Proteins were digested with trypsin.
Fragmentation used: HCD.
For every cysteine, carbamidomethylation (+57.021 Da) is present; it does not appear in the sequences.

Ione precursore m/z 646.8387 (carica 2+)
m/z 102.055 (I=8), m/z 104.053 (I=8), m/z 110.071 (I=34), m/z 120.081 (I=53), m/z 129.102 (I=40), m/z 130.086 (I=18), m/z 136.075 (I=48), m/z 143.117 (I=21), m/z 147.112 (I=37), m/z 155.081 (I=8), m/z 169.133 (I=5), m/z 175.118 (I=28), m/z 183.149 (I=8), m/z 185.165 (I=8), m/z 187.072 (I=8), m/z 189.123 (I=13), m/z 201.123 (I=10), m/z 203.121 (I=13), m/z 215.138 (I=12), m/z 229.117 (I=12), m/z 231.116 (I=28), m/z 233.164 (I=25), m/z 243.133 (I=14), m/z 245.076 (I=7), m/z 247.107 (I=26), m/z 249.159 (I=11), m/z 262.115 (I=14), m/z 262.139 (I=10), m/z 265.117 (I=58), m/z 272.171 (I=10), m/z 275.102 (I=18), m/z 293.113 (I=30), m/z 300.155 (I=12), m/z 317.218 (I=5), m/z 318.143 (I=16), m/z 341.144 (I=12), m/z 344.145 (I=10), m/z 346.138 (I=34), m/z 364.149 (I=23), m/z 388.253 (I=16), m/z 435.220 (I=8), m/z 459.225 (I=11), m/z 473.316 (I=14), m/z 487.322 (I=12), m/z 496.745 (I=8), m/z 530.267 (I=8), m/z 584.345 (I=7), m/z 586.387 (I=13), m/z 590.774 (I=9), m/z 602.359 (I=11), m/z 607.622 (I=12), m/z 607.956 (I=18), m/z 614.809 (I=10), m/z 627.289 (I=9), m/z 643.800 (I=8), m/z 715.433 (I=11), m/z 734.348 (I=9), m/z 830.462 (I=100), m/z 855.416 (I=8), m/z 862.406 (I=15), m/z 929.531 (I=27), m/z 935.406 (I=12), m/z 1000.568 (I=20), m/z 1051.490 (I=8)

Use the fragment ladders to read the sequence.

The 2+ precursor at m/z 646.8387 corresponds to a neutral mass of 1291.663 Da.

The y ions, taken from the C-terminus, build up from water plus a proton (19.018):
y1 147.112: +128.094 = K
y3 317.218: +170.106 = a mass that would fit A + V, or G + L/I
y4 388.253: +71.035 = A
y5 487.322: +99.069 = V
y6 586.387: +99.065 = V
y7 715.433: +129.046 = E
y8 830.462: +115.029 = maybe D
y9 929.531: +99.069 = V
y10 1000.568: +71.037 = A
Step from the final y ion to the whole peptide (MH+): 292.10 = a mass that would fit E + Y

b series, read from the N-terminus, beginning at a proton (1.007):
b2 293.113: +292.106 = a mass that would fit E + Y
b3 364.149: +71.036 = A

That gives [gap 292.106]AV[gap 115.029]EVVA[gap 170.106]K; these steps do not settle the rest.

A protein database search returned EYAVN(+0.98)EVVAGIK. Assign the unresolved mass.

Gap 292.106 -> EY (292.106)
Gap 115.029 -> N(+0.98) (115.027)
Gap 170.106 -> GI (170.106)
Peptide mass: 1291.666 Da (calculated).

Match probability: 99%
Identified fragments: a1 (102.055), y1-18 (129.102), y1-17 (130.086), imm Y (136.075), y1 (147.112), int EV-28 (201.123), int EV (229.117), int N(+0.98)E (245.076), a2 (265.117), b2-18 (275.102), b2 (293.113), y3 (317.218), int VN(+0.98)E (344.145), b3-18 (346.138), b3 (364.149), y4 (388.253), y5 (487.322), y6 (586.387), y7 (715.433), y8 (830.462), y9 (929.531), y10 (1000.568)